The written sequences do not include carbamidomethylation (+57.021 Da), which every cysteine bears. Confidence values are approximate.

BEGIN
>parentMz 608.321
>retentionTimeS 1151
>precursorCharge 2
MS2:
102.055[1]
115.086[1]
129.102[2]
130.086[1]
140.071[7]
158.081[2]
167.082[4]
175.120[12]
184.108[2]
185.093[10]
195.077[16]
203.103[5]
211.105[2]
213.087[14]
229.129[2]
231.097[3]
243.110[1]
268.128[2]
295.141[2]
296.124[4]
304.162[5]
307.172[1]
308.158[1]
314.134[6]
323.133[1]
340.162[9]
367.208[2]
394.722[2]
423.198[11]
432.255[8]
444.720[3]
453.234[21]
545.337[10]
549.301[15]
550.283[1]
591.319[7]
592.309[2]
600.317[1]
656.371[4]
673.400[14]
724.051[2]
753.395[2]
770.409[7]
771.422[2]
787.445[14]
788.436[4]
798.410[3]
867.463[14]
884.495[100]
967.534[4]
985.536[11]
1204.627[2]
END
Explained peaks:
175.12 y1 +R
304.16 y2 +E
432.26 y3 +K
545.34 y4 +L
673.40 y5 +Q
787.45 y6 +N
884.50 y7 +P
985.54 y8 +T
231.10 b2 +ET
656.37 y5-NH3
770.41 y6-NH3
867.46 y7-NH3
967.53 y8-H2O
213.09 b2-H2O
314.13 b3-H2O
102.06 a1
203.10 a2
243.11 int NQ
340.16 int PNQ
Ranked matches: {"ETTPNQLKER": "secure, 99%"}
Elemental formula: C50H86N16O19
Monoisotopic mass: 1214.6255 Da
Explained intensity: 63%
Cleavages seen: 8 of 9
Measured neutral mass: 1214.627 Da
Residues the ladder does not order: E1-T2

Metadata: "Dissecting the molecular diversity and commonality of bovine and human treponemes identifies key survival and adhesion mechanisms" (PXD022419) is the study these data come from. Experimental condition: material: cell pellet. Proteins were subjected to digestion with trypsin. The instrument was Q Exactive.